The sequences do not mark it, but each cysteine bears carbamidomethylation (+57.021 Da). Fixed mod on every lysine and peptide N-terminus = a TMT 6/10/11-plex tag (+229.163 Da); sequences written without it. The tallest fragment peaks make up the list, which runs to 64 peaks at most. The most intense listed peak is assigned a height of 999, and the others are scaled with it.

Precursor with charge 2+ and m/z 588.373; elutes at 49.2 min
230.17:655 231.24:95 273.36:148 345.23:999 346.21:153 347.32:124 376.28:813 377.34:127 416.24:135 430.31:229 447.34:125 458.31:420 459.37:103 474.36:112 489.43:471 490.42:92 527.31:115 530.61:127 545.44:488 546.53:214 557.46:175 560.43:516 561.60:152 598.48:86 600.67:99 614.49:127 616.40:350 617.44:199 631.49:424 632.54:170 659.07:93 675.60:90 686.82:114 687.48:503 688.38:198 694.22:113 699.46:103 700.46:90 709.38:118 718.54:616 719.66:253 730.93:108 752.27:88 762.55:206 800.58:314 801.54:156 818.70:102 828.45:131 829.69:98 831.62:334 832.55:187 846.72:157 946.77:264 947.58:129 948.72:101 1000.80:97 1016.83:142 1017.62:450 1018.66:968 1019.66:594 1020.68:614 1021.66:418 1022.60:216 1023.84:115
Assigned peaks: 345.23: b1; 376.28: y1; 377.34: y1+i; 430.31: a2; 458.31: b2; 459.37: b2+i; 489.43: y2; 490.42: y2+i; 527.31: b3-H2O; 545.44: b3; 546.53: b3+i; 560.43: y3; 561.60: y3+i; 598.48: b4-H2O; 614.49: y4-NH3; 616.40: b4; 631.49: y4; 632.54: y4+i; 687.48: b5; 688.38: b5+i; 718.54: y5; 719.66: y5+i; 800.58: b6; 801.54: b6+i; 831.62: y6; 832.55: y6+i
First choice: DLSAALK
Estimated confidence: secure
Modified residues: only the fixed ones
Calculated mass: 1174.7327 Da
Intensity explained: 52%
Cleavages seen: 6 of 6
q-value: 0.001
Protein: Aspartate aminotransferase (PECAL_2P02960, A0A8J2WT57)
Taxon: Pelagomonas calceolata
Observed mass: 1174.731 Da

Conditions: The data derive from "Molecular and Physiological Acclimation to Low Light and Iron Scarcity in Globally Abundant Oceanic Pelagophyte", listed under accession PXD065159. This sample is of Pelagomonas calceolata origin. Cell pellets lysed, proteins reduced, alkylated, trypsin digested, C18 desalted, TMT10plex labelled with pooled reference channels, five sets fractionated by high-pH C18 and analysed on an LTQ Orbitrap Velos. Sample details: strain: CCMP1756; material: cells; medium: Aquil synthetic seawater; mixed conditions: iron replete, deplete and resupply at high and low light, day and night, plus pooled reference; fraction: 3. Proteins were subjected to digestion with trypsin. Mass spectrometer LTQ Orbitrap Velos, fragmentation CID. Fragment tolerance: 0.5 m/z.